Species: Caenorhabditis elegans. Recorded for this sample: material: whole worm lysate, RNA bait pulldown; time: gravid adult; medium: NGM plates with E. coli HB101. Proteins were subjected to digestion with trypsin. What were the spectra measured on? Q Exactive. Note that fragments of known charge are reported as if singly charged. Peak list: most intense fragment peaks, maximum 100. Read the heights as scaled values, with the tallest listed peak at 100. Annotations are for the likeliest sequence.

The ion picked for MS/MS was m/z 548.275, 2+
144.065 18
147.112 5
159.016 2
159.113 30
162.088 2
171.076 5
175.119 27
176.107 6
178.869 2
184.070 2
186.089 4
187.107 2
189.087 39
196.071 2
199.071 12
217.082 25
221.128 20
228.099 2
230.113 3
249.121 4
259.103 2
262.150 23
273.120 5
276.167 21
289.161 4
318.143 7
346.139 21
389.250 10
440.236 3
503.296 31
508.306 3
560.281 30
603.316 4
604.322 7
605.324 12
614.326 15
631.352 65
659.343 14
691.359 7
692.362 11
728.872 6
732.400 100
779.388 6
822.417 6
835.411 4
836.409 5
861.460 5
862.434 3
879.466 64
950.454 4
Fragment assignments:
175.119 y1
276.167 y2
389.250 y3
503.296 y4
631.352 y5
732.400 y6
879.466 y7
440.236 y7²⁺
217.082 b2
614.326 y5-NH3
861.460 y7-H2O
862.434 y7-NH3
199.071 b2-H2O
346.139 b3-H2O
189.087 a2
221.128 int TF-CO
230.113 int TQ
249.121 int TF
Rank 1: DTFTQNLTR [0.99]
Modified residues: none | Elemental formula: C46H74N14O17 | Monoisotopic mass: 1094.5356 Da | Bond coverage: 7 of 8 | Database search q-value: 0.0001 | Protein match: Exportin-7 (xpo-7, Q18476) | Location: 1063-1071 | Protein's organism: Caenorhabditis elegans | Precursor neutral mass: 1094.535 Da | Order not shown by the fragments: D1-T2